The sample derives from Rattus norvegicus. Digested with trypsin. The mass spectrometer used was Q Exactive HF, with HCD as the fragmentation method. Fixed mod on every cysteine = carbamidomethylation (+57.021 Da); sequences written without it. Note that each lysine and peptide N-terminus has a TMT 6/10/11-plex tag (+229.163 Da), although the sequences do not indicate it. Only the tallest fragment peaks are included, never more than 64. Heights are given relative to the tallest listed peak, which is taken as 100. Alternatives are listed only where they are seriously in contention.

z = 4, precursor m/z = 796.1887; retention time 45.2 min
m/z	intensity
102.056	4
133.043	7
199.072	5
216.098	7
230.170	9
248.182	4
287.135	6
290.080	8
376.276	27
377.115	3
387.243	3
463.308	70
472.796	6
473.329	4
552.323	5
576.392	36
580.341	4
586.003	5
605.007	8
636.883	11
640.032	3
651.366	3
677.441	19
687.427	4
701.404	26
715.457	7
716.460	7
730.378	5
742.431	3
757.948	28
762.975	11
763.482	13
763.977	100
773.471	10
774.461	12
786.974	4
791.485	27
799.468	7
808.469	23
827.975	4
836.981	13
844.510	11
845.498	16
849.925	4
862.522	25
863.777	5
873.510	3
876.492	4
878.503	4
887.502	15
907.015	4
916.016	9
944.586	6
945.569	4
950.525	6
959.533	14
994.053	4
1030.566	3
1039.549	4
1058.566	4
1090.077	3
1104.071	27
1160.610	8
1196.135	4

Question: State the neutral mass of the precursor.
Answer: Multiplying (m/z − 1.00728) by 4 gives a neutral mass of 3180.726 Da.

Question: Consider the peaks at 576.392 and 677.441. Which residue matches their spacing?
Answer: Taking the difference yields 101.049, in agreement with threonine (T), residue mass 101.048.

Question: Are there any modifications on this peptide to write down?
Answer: No.

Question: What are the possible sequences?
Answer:
1. IKEDGTGIELTGTGSCEIANTLSK	99%

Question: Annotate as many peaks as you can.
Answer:
ion	m/z
imm E	102.056
imm C(cam)	133.043
internal-NT	216.098
cleaved tag	230.170
internal-ANT	287.135
internal-CE	290.080
y1+	376.276
internal-SCE	377.115
y5-H2O++	387.243
y2+	463.308
b4++	472.796
y3+	576.392
b7++	580.341
b8++	636.883
y4+	677.441
b9++	701.404
b10++	757.948
y5-H2O+	773.471
y5-NH3+	774.461
y5+	791.485
b11-H2O++	799.468
b11++	808.469
b12-H2O++	827.975
b12++	836.981
y6-H2O+	844.510
y6-NH3+	845.498
y6+	862.522
b13-H2O++	878.503
b13++	887.502
b14-H2O++	907.015
b14++	916.016
b4+	944.586
b15-H2O++	950.525
b15++	959.533
b16++	1039.549
b17++	1104.071
b18++	1160.610
b19++	1196.135

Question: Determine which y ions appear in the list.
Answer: y1, y2, y3, y4, y5 and y6.

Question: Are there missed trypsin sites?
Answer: It contains 1, located after K2.

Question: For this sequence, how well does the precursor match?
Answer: Theory gives m/z 796.1862; the error is then +3.2 ppm.